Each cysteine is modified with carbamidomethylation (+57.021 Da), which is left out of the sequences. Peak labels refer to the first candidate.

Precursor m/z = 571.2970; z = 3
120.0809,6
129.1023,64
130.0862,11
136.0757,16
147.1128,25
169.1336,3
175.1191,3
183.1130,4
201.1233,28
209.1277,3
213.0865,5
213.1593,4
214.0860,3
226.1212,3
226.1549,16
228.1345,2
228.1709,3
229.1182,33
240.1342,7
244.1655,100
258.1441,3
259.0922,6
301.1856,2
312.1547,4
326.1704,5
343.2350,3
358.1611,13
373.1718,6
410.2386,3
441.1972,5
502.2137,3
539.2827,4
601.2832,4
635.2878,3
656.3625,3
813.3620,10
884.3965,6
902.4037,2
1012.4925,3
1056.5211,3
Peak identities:
147.1128,y1
244.1655,y2
1056.5211,y9
229.1182,b2
358.1611,b3
656.3625,b6
129.1023,y1-H2O
130.0862,y1-NH3
226.1549,y2-H2O
201.1233,a2
213.0865,int(PD)
228.1709,int(VK)
240.1342,int(EK-H2O)
258.1441,int(EK)
259.0922,int(EE)
312.1547,int(PDV)
373.1718,int(KED)
441.1972,int(PDVE)
502.2137,int(EKED)
First choice: VEEVKAPDVEKEDPK
Match probability: 0.90
Mods: none | Elemental formula: C74H122N18O28 | Calculated monoisotopic mass: 1710.8676 Da | Intensity explained: 78% | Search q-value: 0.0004 | Protein match: Treponemal membrane protein, putative (TDE_2432, Q73JI6) | Location: 37-51 | Protein's organism: Treponema denticola

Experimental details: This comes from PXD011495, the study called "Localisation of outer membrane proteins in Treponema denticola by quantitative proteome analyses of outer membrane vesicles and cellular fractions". The specimen is from Treponema denticola ATCC 35405. Conditions of this sample: strain: ATCC 35405. The proteins were cleaved with trypsin. Spectra were acquired on Q Exactive.